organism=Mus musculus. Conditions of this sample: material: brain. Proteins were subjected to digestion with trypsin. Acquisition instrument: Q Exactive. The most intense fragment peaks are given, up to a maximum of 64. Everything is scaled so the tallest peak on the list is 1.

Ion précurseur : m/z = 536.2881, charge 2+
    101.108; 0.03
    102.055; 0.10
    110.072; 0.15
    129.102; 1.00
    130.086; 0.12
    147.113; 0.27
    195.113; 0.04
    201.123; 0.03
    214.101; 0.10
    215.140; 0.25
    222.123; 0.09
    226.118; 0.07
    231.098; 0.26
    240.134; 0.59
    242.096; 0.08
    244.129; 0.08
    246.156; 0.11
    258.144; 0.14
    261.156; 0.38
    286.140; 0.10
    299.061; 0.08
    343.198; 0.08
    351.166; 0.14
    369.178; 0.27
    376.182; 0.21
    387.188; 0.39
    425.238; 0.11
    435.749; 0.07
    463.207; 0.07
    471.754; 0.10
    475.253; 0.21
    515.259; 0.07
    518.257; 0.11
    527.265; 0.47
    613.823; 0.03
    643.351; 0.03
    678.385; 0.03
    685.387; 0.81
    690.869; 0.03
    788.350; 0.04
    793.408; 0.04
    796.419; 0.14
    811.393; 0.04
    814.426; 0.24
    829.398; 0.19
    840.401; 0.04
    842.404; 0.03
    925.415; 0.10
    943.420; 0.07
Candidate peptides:
1. EKEPIVDNK | 99%
Elemental formula: C46H78N12O17 | Mass error: +0.8 ppm | Share of listed intensity explained: 64% | Cleavages seen: 6 of 8 | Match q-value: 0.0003 | Species: Mus musculus
Labelled peaks: 147.11 = y1 | 261.16 = y2 | 376.18 = y3 | 475.25 = y4 | 685.39 = y6 | 343.20 = y6 2+ | 814.43 = y7 | 258.14 = b2 | 387.19 = b3 | 129.10 = y1-H2O | 130.09 = y1-NH3 | 244.13 = y2-NH3 | 796.42 = y7-H2O | 240.13 = b2-H2O | 369.18 = b3-H2O | 678.39 = b6-H2O | 793.41 = b7-H2O | 102.06 = a1 | 425.24 = PIVD internal | 101.11 = Imm-K